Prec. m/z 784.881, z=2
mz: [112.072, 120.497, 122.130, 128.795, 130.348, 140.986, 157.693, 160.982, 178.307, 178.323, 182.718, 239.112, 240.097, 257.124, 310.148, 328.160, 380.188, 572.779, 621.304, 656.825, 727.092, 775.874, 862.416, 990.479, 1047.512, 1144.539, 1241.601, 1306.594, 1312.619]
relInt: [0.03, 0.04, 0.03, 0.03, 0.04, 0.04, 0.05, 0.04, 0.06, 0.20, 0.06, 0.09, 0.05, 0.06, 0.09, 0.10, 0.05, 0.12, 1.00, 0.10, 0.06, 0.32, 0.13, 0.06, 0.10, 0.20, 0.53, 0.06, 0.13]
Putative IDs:
* QQAPPGQGPQGYGQR (confidence 90%)
Mods: none
Monoisotopic mass: 1567.7492 Da
Intensity explained: 80%
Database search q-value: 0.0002
From protein: BY PROTMAP: gi|472587189|gb|EMS24688.1| plasma membrane SNARE protein [Rhodosporidium toruloides NP11] gi|647394624|emb|CDR35856.1| RHTO0S01e08702g1_1 [Rhodosporidium toruloides] (FGENESH: predicted gene_2.488, A0A0K3C999)
Protein positions: 71-85
Measured neutral mass: 1567.747 Da
Fragment assignments: 862.416 y8, 990.479 y9, 1047.512 y10, 1144.539 y11, 572.779 y11^2+, 1241.601 y12, 621.304 y12^2+, 1312.619 y13, 656.825 y13^2+, 257.124 b2, 328.160 b3, 239.112 b2-H2O, 240.097 b2-NH3, 310.148 b3-H2O, 775.874 precursor-H2O^2+

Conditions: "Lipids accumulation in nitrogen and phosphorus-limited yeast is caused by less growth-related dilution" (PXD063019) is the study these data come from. The study's record names Yarrowia lipolytica and Rhodotorula toruloides. Cryomilled cells lysed in SDS, reduced, NEM-alkylated, methanol-chloroform precipitated, UPS2 spiked, LysC/trypsin digested, medium-pH reverse-phase fractionated into 24 fractions; label-free DDA on nLC-1200 with Orbitrap Fusion Lumos, 90-min gradient. Experimental condition: strain: IFO0880; material: cells; method: label-free data-dependent acquisition, Orbitrap Fusion Lumos. The proteins underwent trypsin digestion. Method used for fragmentation: HCD.